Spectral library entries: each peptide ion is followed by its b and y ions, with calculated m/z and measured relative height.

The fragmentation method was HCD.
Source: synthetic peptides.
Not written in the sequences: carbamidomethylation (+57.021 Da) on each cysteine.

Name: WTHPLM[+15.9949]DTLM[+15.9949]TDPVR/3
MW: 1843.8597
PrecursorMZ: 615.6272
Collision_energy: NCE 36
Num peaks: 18
175.119 189 y1
186.124 46 y3^2+
274.187 14 y2
288.134 11 b2
371.240 999 y3
391.686 12 b6^2+
425.193 140 b3
449.200 18 b7^2+
486.267 81 y4
499.724 21 b8^2+
587.315 270 y5
635.330 40 b5
734.350 221 y6
782.365 35 b6
847.434 34 y7
897.392 52 b7
998.440 56 b8
1111.524 12 b9

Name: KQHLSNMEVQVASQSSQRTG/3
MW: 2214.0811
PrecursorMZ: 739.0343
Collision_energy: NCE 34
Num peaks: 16
177.087 168 y2
333.188 138 y3
394.220 132 b3
461.247 120 y4
484.735 371 b8^2+
507.304 157 b4
534.269 252 b9^2+
548.279 226 y5
598.298 495 b10^2+
635.311 549 y6
763.369 351 y7
850.401 699 y8
921.438 999 y9
968.462 259 b8
1020.507 566 y10
1067.530 295 b9

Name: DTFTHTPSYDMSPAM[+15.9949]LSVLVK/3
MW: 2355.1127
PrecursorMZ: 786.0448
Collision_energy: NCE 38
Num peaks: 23
147.113 505 y1
217.082 241 b2
246.181 290 y2
359.265 254 y3
364.150 54 b3
444.198 40 b8^2+
458.334 124 y4
465.198 66 b4
487.291 459 y9^2+
530.807 87 y10^2+
545.366 273 y5
583.243 53 b10^2+
602.257 350 b5
658.450 253 y6
703.305 999 b6
805.485 145 y7
876.522 207 y8
887.389 155 b8
973.575 390 y9
1050.453 83 b9
1060.607 57 y10
1165.480 416 b10
1383.552 60 b12

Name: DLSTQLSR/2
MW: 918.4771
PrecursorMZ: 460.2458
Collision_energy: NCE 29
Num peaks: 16
175.119 38 y1
229.118 221 b2
252.150 6 y4^2+
262.151 76 y2
302.674 16 y5^2+
316.150 35 b3
346.190 10 y6^2+
375.235 110 y3
402.732 1 y7^2+
417.198 3 b4
503.294 166 y4
545.257 3 b5
604.341 244 y5
658.341 1 b6
691.373 999 y6
804.457 1 y7

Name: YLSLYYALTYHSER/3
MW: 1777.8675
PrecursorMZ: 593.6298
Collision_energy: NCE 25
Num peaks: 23
175.119 12 y1
264.630 3 y4^2+
277.155 167 b2
304.162 4 y2
364.187 90 b3
391.194 29 y3
396.685 12 y6^2+
453.227 22 y7^2+
477.271 5 b4
488.746 42 y8^2+
528.253 48 y4
570.278 155 y9^2+
640.334 8 b5
651.809 297 y10^2+
691.316 57 y5
708.351 117 y11^2+
751.867 999 y12^2+
792.363 109 y6
808.409 109 y13^2+
905.448 87 y7
976.485 89 y8
1139.548 60 y9
1302.611 24 y10

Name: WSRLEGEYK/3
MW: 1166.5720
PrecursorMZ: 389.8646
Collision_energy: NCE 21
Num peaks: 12
147.113 48 y1
272.156 5 b4^2+
310.176 174 y2
336.677 6 b5^2+
429.709 6 b7^2+
447.738 40 y7^2+
491.254 999 y8^2+
496.240 75 y4
625.283 6 y5
672.346 78 b5
738.367 6 y6
858.410 13 b7

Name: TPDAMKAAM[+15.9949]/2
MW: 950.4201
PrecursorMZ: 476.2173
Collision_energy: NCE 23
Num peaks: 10
166.053 999 y1
199.108 380 b2
237.090 41 y2
314.135 135 b3
425.694 987 y8^2+
436.222 58 y4
567.263 84 y5
638.300 111 y6
753.327 409 y7
850.380 124 y8

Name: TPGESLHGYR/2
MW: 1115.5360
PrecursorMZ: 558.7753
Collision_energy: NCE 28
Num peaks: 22
175.119 50 y1
199.108 94 b2
256.129 37 b3
323.177 4 y5^2+
338.182 16 y2
366.693 17 y6^2+
385.172 66 b4
395.204 125 y3
431.214 15 y7^2+
459.725 230 y8^2+
472.204 13 b5
508.251 999 y9^2+
532.263 151 y4
585.288 15 b6
645.347 50 y5
722.347 26 b7
732.379 150 y6
779.368 5 b8
861.421 45 y7
918.443 247 y8
942.432 10 b9
1015.496 27 y9

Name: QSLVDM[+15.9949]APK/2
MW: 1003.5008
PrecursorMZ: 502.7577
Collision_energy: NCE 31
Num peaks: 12
147.113 103 y1
216.098 129 b2
244.166 699 y2
315.203 165 y3
329.182 71 b3
338.670 74 y6^2+
395.212 35 y7^2+
462.238 506 y4
577.265 999 y5
676.333 640 y6
789.417 286 y7
876.450 132 y8

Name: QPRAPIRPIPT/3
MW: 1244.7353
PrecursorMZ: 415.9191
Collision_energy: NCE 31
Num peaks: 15
120.066 43 y1
217.118 953 y2
226.119 16 b2
275.658 21 b5^2+
410.251 651 b7^2+
453.257 33 b4
458.777 327 b8^2+
515.319 999 b9^2+
559.346 212 y10^2+
563.846 51 b10^2+
583.356 57 y5
663.394 70 b6
793.493 62 y7
864.530 22 y8
916.548 26 b8